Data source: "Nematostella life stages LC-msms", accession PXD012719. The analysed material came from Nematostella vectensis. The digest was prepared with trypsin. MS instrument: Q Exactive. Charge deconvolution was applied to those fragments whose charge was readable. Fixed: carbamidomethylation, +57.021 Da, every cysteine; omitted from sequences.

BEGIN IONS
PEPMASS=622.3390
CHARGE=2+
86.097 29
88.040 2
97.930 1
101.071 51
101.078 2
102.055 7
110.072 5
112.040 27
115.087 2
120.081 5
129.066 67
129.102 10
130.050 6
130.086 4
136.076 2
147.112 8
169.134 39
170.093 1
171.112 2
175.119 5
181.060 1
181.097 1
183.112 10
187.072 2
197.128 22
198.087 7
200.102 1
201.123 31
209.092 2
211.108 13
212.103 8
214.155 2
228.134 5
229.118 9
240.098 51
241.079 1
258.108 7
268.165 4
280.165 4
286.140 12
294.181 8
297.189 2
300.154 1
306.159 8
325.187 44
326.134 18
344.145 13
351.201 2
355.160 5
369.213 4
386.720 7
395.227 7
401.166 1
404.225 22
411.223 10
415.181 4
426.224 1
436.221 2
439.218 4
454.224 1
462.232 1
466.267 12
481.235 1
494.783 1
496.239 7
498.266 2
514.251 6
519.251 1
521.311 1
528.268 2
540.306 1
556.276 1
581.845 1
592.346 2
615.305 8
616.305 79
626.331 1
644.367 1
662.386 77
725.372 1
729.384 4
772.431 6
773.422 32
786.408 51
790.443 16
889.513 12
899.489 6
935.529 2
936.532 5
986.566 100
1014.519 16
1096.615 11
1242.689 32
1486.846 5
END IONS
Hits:
* [+42.0106]-SQPVQPVATFK (0.99)
Theoretical neutral mass: 1242.6608 Da | Intensity explained: 44% | Bond coverage: 9 of 10 | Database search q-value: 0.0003 | Protein: GTP-binding nuclear protein (NEMVEDRAFT_v1g170199, A7SG05) | Residues: 2-12 | Species: Nematostella vectensis | Residues whose order the peaks leave open: P6-V7
Fragment ions:
147.112 → y1+
294.181 → y2+
395.227 → y3+
466.267 → y4+
662.386 → y6+
790.443 → y7+
889.513 → y8+
986.566 → y9+
130.050 → b1+
258.108 → b2+
355.160 → b3+
454.224 → b4+
129.102 → y1-H2O+
130.086 → y1-NH3+
772.431 → y7-H2O+
773.422 → y7-NH3+
386.720 → y7-H2O++
1096.615 → y10-H2O+
240.098 → b2-H2O+
241.079 → b2-NH3+
436.221 → b4-H2O+
102.055 → a1+
268.165 → PVA internal
325.187 → QPV internal
369.213 → PVAT internal
521.311 → PVQPV internal
592.346 → PVQPVA internal
101.071 → Imm-Q
120.081 → Imm-F